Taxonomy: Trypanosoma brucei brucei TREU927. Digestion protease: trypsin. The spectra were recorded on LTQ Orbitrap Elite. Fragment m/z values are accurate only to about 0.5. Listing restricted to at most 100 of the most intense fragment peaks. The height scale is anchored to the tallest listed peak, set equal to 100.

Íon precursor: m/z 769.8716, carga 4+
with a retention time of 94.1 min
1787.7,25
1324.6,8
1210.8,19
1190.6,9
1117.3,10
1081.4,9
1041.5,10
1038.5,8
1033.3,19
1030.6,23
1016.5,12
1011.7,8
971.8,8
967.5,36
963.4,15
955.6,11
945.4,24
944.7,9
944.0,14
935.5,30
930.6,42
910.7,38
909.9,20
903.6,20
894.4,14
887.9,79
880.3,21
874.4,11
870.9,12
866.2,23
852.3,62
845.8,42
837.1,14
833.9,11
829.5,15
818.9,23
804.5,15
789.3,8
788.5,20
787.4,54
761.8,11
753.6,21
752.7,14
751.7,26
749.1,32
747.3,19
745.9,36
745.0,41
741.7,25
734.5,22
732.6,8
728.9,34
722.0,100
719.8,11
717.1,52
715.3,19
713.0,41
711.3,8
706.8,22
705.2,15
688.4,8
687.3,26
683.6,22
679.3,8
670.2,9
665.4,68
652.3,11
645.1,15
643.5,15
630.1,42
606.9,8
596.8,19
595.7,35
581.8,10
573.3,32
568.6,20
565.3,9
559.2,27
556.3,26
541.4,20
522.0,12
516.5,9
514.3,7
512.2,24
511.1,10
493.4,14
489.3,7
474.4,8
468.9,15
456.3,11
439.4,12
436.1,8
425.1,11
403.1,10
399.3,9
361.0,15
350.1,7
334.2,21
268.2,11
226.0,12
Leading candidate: AIESGEGAEWC(+57.02)LAEMLAFGATALEGTHVR (good)
Formula: C133H206N36O44S2 | Matched intensity: 34% | Bonds covered: 13 of 28 | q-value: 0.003 | Taxon: Trypanosoma brucei | Residues the ladder does not order: A1-A8, G19-L23, E24-G25, T26-R29
Peak annotations: 350.1: y_6++, 512.2: y_4+, 556.3: y_11++, 568.6: y_16+++, 595.7: b_11++, 630.1: y_12++ or y_18+++, 665.4: y_13++, 713.0: y_14-H2O++, 715.3: b_8+, 722.0: y_14++, 745.0: y_20+++, 787.4: y_15++, 852.3: y_16++, 874.4: b_16++, 887.9: y_17++, 909.9: b_17++, 944.0: y_18++, 1030.6: b_10+, 1117.3: y_20++, 1190.6: b_11+